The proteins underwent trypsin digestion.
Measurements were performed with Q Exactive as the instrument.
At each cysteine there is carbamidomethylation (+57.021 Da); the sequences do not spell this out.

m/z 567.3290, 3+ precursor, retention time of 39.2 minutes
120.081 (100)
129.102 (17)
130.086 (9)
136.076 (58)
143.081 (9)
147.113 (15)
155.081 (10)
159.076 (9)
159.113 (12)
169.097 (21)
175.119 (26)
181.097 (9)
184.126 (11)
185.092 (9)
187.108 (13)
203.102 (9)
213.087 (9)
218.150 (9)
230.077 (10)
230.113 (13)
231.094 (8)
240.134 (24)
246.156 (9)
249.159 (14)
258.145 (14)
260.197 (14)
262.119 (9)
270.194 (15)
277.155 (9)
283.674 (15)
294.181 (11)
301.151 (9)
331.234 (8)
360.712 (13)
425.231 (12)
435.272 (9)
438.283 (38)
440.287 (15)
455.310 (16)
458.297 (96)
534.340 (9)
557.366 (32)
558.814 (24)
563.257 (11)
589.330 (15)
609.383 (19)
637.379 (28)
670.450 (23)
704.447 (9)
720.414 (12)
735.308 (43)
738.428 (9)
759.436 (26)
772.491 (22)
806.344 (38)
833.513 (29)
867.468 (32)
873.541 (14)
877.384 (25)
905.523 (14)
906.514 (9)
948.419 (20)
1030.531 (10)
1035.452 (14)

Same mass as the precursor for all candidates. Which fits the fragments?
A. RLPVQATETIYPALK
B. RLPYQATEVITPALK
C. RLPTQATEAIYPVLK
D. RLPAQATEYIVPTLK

D (RLPAQATEYIVPTLK). Matched b and y ions: 6 for A, 5 for B, 4 for C and 14 for D.

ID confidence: 99%
Interpreted peaks:
- 129.102: y1-H2O
- 130.086: y1-NH3
- 136.076: imm. Y
- 147.113: y1
- 169.097: internal-PA
- 175.119: b3-H2O^2
- 184.126: b3^2
- 249.159: internal-YI-CO
- 260.197: y2
- 270.194: b2
- 277.155: internal-YI
- 283.674: b5^2
- 301.151: internal-QAT
- 360.712: b7-H2O^2
- 425.231: b8-H2O^2
- 438.283: b4
- 440.287: y4-H2O
- 458.297: y4
- 557.366: y5
- 558.814: y10-H2O^2
- 609.383: a6
- 637.379: b6
- 670.450: y6
- 720.414: b7-H2O
- 738.428: b7
- 833.513: y7
- 867.468: b8
- 1030.531: b9